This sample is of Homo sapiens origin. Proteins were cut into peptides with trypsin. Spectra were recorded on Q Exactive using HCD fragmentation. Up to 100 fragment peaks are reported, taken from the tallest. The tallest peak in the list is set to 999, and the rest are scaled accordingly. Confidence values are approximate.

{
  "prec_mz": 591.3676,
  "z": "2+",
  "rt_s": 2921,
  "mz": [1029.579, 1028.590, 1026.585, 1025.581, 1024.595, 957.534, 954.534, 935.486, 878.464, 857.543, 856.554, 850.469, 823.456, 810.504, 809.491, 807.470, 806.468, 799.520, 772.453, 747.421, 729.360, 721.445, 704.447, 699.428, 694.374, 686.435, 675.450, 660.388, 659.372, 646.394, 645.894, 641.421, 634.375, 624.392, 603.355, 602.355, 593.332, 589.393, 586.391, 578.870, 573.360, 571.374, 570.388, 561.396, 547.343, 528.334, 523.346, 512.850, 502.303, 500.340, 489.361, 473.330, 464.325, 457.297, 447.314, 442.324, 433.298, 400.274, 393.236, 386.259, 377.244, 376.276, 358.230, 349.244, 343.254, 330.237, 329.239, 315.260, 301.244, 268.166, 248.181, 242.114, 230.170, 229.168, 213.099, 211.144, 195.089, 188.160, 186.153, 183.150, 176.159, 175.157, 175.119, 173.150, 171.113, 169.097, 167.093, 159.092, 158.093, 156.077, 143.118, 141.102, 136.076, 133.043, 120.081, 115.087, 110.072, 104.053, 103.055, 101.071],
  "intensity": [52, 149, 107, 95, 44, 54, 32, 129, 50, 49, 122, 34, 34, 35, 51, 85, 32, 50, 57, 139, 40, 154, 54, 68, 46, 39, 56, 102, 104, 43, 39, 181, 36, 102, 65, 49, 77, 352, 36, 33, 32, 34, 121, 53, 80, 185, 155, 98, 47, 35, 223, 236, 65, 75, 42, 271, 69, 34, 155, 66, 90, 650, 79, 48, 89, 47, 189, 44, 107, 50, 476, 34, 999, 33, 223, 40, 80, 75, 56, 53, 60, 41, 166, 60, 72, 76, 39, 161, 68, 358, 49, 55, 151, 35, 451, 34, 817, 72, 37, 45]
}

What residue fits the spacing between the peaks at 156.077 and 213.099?
Gap 57.022: glycine (G), residue mass 57.021.

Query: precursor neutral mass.
1180.721 Da, from (m/z − 1.00728) × 2.

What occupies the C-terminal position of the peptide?
H, histidine.

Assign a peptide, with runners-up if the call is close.
  (+229.16)-VLFPLGLGH, probability 99%

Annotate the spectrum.
230.170 cleaved tag | 110.072 imm. H | 120.081 imm. F | 156.077 y_1 | 589.393 b_3 | 442.324 b_2 | 213.099 y_2 | 329.239 b_1 | 856.554 b_6 | 301.244 a_1 | 195.089 y_2-H2O | 561.396 a_3 | 799.520 b_5 | 268.166 internal PLG | 571.374 b_3-H2O

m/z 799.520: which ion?
m/z: 799.520 | Ion: b_5 | Description: the first 5 residues (VLFPL), charge 1+